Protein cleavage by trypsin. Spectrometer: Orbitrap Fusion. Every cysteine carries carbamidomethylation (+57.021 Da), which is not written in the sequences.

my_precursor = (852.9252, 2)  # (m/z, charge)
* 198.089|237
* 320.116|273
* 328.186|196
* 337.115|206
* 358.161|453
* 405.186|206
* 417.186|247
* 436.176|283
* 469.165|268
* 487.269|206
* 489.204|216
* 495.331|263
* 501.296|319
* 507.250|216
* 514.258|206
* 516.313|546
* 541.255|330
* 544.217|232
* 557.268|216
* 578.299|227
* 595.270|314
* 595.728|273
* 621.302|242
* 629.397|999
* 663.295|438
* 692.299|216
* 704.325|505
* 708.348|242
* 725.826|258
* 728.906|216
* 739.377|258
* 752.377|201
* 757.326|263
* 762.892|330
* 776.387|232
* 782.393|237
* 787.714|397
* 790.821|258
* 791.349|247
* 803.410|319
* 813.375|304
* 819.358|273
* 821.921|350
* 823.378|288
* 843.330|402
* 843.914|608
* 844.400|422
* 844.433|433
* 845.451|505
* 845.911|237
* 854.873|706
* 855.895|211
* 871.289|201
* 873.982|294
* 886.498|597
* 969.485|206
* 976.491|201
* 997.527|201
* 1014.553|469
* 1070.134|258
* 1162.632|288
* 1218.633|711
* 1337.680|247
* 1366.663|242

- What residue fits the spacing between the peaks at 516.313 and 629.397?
  The gap comes to 113.084. The residue that fits is leucine or isoleucine (L/I), residue mass 113.084.

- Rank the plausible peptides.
  LDEEGFQEQLQLQK
Estimated probability: 99%

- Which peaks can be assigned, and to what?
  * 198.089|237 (?)
* 320.116|273 (?)
* 328.186|196 (?)
* 337.115|206 (?)
* 358.161|453 (b3)
* 405.186|206 (?)
* 417.186|247 (?)
* 436.176|283 (?)
* 469.165|268 (?)
* 487.269|206 (?)
* 489.204|216 (?)
* 495.331|263 (?)
* 501.296|319 (?)
* 507.250|216 (?)
* 514.258|206 (?)
* 516.313|546 (y4)
* 541.255|330 (?)
* 544.217|232 (b5)
* 557.268|216 (?)
* 578.299|227 (?)
* 595.270|314 (?)
* 595.728|273 (?)
* 621.302|242 (?)
* 629.397|999 (y5)
* 663.295|438 (?)
* 692.299|216 (?)
* 704.325|505 (?)
* 708.348|242 (?)
* 725.826|258 (?)
* 728.906|216 (?)
* 739.377|258 (?)
* 752.377|201 (?)
* 757.326|263 (?)
* 762.892|330 (?)
* 776.387|232 (?)
* 782.393|237 (?)
* 787.714|397 (?)
* 790.821|258 (?)
* 791.349|247 (?)
* 803.410|319 (?)
* 813.375|304 (?)
* 819.358|273 (b7)
* 821.921|350 (?)
* 823.378|288 (?)
* 843.330|402 (?)
* 843.914|608 (prec-H2O^2+)
* 844.400|422 (prec-NH3^2+)
* 844.433|433 (?)
* 845.451|505 (?)
* 845.911|237 (?)
* 854.873|706 (?)
* 855.895|211 (?)
* 871.289|201 (?)
* 873.982|294 (?)
* 886.498|597 (y7)
* 969.485|206 (?)
* 976.491|201 (?)
* 997.527|201 (y8-NH3)
* 1014.553|469 (y8)
* 1070.134|258 (?)
* 1162.632|288 (?)
* 1218.633|711 (y10)
* 1337.680|247 (?)
* 1366.663|242 (?)